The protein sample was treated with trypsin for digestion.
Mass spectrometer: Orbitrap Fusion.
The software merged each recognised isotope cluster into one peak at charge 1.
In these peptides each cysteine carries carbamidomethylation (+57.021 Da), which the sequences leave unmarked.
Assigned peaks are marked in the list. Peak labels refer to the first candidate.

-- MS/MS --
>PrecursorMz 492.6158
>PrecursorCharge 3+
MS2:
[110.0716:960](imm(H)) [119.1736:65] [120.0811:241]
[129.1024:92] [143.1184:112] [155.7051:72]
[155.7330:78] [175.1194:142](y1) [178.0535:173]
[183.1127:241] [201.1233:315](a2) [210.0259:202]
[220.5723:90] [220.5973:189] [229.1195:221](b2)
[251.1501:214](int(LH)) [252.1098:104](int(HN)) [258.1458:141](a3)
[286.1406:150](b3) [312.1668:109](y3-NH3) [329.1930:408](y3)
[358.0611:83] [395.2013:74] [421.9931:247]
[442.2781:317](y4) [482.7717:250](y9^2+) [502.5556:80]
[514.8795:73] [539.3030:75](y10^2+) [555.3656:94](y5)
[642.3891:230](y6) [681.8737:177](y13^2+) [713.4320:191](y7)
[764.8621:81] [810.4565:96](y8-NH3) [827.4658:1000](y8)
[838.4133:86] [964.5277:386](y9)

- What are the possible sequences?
  IDGLLHNASILGPR, 99%